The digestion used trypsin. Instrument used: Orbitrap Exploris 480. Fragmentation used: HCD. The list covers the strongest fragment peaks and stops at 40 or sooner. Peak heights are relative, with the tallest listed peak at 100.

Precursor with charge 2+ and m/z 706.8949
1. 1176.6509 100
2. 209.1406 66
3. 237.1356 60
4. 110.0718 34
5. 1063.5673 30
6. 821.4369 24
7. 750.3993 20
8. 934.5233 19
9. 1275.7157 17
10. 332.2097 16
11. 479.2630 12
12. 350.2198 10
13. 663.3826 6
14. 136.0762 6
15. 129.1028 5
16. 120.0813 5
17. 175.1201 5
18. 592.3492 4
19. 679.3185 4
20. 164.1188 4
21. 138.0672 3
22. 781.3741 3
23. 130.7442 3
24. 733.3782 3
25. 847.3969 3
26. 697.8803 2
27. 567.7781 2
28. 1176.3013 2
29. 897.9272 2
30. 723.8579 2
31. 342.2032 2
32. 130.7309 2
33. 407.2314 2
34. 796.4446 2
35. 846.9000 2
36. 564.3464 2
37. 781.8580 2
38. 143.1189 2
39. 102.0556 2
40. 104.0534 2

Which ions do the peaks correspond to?
175.12 y1, 750.40 y6, 821.44 y7, 934.52 y8, 1063.57 y9, 1176.65 y10, 1275.72 y11, 237.14 b2, 350.22 b3, 479.26 b4, 592.35 b5, 663.38 b6, 733.38 y6-NH3, 332.21 b3-H2O, 209.14 a2, 697.88 prec-H2O++, 342.20 int(VIE), 102.06 imm. E, 104.05 imm. M, 110.07 imm. H, 136.08 imm. Y

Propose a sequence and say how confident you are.
#1 HVIEIAPLAYMR - firm